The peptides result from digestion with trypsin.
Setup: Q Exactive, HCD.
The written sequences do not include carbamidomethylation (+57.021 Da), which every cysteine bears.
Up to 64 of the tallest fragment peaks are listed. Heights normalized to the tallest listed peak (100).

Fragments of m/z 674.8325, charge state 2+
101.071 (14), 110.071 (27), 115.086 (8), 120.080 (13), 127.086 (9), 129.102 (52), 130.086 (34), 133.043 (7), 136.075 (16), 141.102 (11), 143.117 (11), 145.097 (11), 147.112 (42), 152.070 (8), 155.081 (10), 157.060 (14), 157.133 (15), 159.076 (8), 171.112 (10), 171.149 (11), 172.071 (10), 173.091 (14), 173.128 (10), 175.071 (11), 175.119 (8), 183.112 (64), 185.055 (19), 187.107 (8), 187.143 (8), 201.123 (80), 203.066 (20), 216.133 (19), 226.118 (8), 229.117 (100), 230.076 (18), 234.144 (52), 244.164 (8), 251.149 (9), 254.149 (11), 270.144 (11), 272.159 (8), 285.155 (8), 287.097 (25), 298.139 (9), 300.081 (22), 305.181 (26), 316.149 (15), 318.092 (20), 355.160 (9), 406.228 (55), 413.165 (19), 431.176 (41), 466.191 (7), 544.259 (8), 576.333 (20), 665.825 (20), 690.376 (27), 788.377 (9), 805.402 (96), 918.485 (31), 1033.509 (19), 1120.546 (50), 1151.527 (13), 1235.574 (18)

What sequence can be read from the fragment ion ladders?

The precursor has m/z 674.8325 and charge 2+, which gives a neutral mass of 1347.650 Da.

y ladder (C-terminus first), start = water + proton (19.018):
y1 147.112: +128.094 = K
y2 234.144: +87.032 = S
y3 305.181: +71.037 = A
y4 406.228: +101.047 = T
y6 576.333: +170.105 = a gap that may be A + V, or G + L/I (this step gives no order)
y7 690.376: +114.043 = N
y8 805.402: +115.026 = D
y9 918.485: +113.083 = L/I
y10 1033.509: +115.024 = D
y11 1120.546: +87.037 = S
y12 1235.574: +115.028 = D
Going from the last y ion to the whole peptide (MH+): 113.08 = L/I

b series, read from the N-terminus, beginning at a proton (1.007):
b2 229.117: +228.110 = a gap that may be D + L/I, or E + V, or M + P (this step gives no order)
b3 316.149: +87.032 = S
b4 431.176: +115.027 = D
b5 544.259: +113.083 = L/I

Partial sequence: LDSDLDN<gap 170.105>TASK. Any L could be I.

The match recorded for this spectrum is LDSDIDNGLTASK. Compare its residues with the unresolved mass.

The gap of 170.105 is GL, calculated 170.106.
Whole peptide: calculated 1347.652 Da, measured 1347.650.

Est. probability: 0.99
Peaks accounted for:
- 147.112: y1
- 234.144: y2
- 305.181: y3
- 406.228: y4
- 576.333: y6
- 690.376: y7
- 805.402: y8
- 918.485: y9
- 1033.509: y10
- 1120.546: y11
- 1235.574: y12
- 229.117: b2
- 316.149: b3
- 431.176: b4
- 544.259: b5
- 129.102: y1-H2O
- 130.086: y1-NH3
- 216.133: y2-H2O
- 788.377: y8-NH3
- 298.139: b3-H2O
- 413.165: b4-H2O
- 201.123: a2
- 665.825: p-H2O++
- 143.117: GL-CO internal
- 145.097: TA-CO internal
- 155.081: TA-H2O internal
- 159.076: AS internal
- 171.112: GL internal
- 172.071: NG internal
- 173.091: TA internal
- 175.071: DS-CO internal
- 185.055: DS-H2O internal
- 203.066: DS internal
- 230.076: DN internal
- 254.149: GLT-H2O internal
- 272.159: GLT internal
- 285.155: NGL internal
- 287.097: DNG internal
- 300.081: DSD-H2O internal
- 318.092: DSD internal